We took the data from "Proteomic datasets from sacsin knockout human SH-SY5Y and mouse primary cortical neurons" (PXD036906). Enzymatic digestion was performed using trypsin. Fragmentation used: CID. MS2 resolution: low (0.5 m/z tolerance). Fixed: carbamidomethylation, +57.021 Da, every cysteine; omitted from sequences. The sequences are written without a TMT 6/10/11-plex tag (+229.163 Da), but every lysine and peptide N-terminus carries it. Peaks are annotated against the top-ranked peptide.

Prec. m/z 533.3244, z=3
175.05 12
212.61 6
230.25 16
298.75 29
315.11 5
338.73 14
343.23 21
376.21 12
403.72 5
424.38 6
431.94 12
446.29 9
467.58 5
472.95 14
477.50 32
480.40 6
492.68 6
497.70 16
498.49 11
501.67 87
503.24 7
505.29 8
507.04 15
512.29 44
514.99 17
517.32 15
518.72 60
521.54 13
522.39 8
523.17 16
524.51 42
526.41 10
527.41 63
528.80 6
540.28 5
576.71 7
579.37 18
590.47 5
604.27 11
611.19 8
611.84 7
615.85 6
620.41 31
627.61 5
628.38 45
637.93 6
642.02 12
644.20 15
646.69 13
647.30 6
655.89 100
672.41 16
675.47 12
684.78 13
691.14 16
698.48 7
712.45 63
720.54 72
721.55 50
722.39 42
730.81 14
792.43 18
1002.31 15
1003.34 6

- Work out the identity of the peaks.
  175.05 = y1; 298.75 = b3^2+; 343.23 = b1; 403.72 = b5^2+; 446.29 = y4; 497.70 = b7^2+; 501.67 = y10^2+; 517.32 = y5; 527.41 = p-H2O^3+; 579.37 = b3-NH3; 604.27 = y6; 620.41 = b10^2+; 628.38 = y12^2+; 655.89 = b11^2+; 675.47 = b4-H2O; 712.45 = b12^2+; 792.43 = y8

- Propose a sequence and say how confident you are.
  LPRPLTSSASAIR
Assignment confidence: confident, 99%